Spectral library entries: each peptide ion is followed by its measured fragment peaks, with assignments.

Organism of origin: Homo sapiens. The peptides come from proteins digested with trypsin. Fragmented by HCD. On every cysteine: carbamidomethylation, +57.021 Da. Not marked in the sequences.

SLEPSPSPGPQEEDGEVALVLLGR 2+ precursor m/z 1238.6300
mz[173.129]=104 = a2
mz[175.119]=108 = y1
mz[185.092]=130 = int(PS)
mz[201.123]=124 = b2
mz[204.087]=64
mz[206.521]=150
mz[206.546]=111
mz[232.140]=169 = y2
mz[330.168]=96 = b3
mz[334.140]=50
mz[345.224]=143 = y3
mz[351.166]=76
mz[369.177]=178 = int(PSPS)
mz[380.192]=27 = int(PGPQ)
mz[433.207]=60
mz[458.308]=325 = y4
mz[514.255]=54 = b5
mz[557.377]=138 = y5
mz[670.453]=99 = y6
mz[680.322]=54 = b7-H2O
mz[698.332]=67 = b7
mz[741.499]=115 = y7
mz[753.302]=70
mz[799.425]=79
mz[812.930]=81 = y15++
mz[840.560]=83 = y8
mz[852.400]=26 = b9
mz[881.456]=73 = y17-NH3++
mz[889.968]=999 = y17++
mz[933.475]=59 = y18++
mz[973.490]=67 = y19-NH3++
mz[982.011]=404 = y19++
mz[983.000]=52
mz[1025.520]=47 = y20++
mz[1026.634]=269 = y10
mz[1065.045]=53 = y21-H2O++
mz[1065.540]=80 = y21-NH3++
mz[1074.054]=547 = y21++
mz[1121.478]=28
mz[1138.573]=28 = y22++
mz[1141.672]=90 = y11
mz[1142.645]=56
mz[1222.548]=26
mz[1230.096]=56 = parent-NH3++
mz[1270.694]=109 = y12
mz[1284.605]=57
mz[1392.673]=105
mz[1394.656]=44
mz[1399.749]=104 = y13
mz[1400.709]=63
mz[1402.710]=29
mz[1570.750]=63
mz[1622.757]=26
mz[1624.849]=174 = y15
mz[1681.867]=124 = y16
mz[1682.892]=101
mz[1778.939]=647 = y17
mz[1780.879]=68
mz[1865.943]=73 = y18
mz[1963.031]=199 = y19
mz[1964.004]=147
mz[2050.026]=48 = y20
mz[2051.002]=52
mz[2148.094]=28
Confidence in the match: confident